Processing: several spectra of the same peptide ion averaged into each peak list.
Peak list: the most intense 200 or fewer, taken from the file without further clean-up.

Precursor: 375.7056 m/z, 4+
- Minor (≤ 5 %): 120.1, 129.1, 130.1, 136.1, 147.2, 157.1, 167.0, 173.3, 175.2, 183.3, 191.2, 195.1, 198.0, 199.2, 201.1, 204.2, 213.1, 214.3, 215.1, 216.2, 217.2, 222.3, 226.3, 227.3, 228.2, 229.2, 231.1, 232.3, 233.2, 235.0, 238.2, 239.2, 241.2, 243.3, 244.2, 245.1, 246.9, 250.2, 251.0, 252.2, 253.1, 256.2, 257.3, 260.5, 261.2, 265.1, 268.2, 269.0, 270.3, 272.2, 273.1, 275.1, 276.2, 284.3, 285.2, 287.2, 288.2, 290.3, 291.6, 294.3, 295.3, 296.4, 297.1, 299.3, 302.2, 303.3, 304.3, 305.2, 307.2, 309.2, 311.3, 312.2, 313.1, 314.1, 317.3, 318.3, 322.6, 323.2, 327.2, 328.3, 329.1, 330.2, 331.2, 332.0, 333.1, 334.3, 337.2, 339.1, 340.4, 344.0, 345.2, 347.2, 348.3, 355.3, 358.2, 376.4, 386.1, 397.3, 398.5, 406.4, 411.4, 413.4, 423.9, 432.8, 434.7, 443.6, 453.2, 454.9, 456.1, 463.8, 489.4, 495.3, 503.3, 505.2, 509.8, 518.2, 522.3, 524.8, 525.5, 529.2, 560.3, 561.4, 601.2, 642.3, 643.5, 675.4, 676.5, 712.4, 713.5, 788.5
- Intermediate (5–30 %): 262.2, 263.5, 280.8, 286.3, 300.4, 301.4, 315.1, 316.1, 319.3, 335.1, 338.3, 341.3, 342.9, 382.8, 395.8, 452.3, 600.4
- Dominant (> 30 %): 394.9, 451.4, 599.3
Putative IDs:
1) E[-18.0106]SRPFILDYLHK (99%)
PTMs: cyclisation to pyroglutamate on E1
Elemental formula: C71H106N18O18
Theoretical neutral mass: 1498.7932 Da
Protein match: Oxygen-insensitive NADPH nitroreductase (nfsA, P17117)
Residues: 223-234
Fragment assignments:
| m/z | ion |
|---|---|
| 120.1 | F immonium |
| 147.2 | y1 |
| 327.2 | a3 |
| 338.3 | y5++ |
| 394.9 | y6++ |
| 397.3 | y3 |
| 451.4 | y7++ |
| 524.8 | y8++ |
| 560.3 | y4 |
| 561.4 | y4 isotope |
| 599.3 | b5 |
| 600.4 | b5 isotope |
| 675.4 | y5 |
| 676.5 | y5 isotope |
| 712.4 | b6 |
| 713.5 | b6 isotope |

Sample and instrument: The sample was sourced from Escherichia coli. Fragmentation was carried out by CID. Fragment m/z values are accurate only to about 0.5.